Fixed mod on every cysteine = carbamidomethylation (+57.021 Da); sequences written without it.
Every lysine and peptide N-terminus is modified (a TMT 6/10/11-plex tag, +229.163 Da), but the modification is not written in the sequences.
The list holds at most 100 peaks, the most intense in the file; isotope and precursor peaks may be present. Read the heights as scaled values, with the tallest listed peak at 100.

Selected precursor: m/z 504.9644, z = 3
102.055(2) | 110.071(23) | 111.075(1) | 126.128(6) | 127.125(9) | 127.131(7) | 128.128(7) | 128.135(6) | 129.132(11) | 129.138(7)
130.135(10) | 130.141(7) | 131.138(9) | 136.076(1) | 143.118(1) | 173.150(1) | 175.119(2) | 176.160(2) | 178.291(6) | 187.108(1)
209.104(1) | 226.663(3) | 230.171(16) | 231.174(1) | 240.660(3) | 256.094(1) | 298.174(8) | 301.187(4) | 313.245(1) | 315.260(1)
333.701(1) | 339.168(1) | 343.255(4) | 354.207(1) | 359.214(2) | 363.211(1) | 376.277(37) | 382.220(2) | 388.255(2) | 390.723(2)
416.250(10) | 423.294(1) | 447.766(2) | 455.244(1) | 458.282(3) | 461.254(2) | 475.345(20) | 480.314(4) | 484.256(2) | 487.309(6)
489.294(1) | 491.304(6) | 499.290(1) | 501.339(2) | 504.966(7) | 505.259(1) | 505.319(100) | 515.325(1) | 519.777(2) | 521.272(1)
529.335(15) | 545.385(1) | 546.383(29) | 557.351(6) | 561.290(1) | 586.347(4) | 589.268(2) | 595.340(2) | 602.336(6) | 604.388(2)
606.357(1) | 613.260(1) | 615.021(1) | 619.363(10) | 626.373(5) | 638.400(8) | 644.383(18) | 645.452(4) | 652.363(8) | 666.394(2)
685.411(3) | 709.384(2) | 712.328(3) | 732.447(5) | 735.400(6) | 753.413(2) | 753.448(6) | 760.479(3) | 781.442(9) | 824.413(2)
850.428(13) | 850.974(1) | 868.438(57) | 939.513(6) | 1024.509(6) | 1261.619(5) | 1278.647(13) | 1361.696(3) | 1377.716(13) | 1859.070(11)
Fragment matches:
mz,ion
376.28,y1 +K
475.35,y2 +V
546.38,y3 +A
645.45,y4 +V
760.48,y5 +D
343.26,b1 +L
480.31,b2 +H
240.66,b2++
595.34,b3 +D
298.17,b3++
652.36,b4 +G
753.41,b5 +T
868.44,b6 +D
484.26,b7++ +V
519.78,b8++ +A
735.40,b5-H2O
850.43,b6-H2O
315.26,a1
499.29,precursor-NH3+++
504.97,precursor+++
110.07,imm H
230.17,whole tag
126.13,reporter ion
127.13,reporter ion
127.13,reporter ion
128.13,reporter ion
128.14,reporter ion
129.13,reporter ion
129.14,reporter ion
130.14,reporter ion
130.14,reporter ion
131.14,reporter ion
111.08,imm H iso1
231.17,whole tag iso1
Proposed sequence: LHDGTDVAVK [99%]
Formula: C61[13C]8H115N15[15N]2O20 | Monoisotopic mass: 1511.8713 Da | Mass error: +0.0 ppm | Matched intensity: 49% | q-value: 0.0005 | Measured neutral mass: 1511.871 Da | Stretches of unproven order: none

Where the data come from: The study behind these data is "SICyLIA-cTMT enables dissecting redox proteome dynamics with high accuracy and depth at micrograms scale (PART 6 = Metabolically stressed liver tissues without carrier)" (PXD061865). The sample was taken from Mus musculus. Sample conditions: strain: C57BL/6J background; material: liver; tmt channels: wild type and ob/ob mouse livers. Digestion was done with trypsin. Measurements were performed with Orbitrap Fusion Lumos as the instrument. Where isotope peaks gave a fragment's charge, it was converted to its singly charged m/z.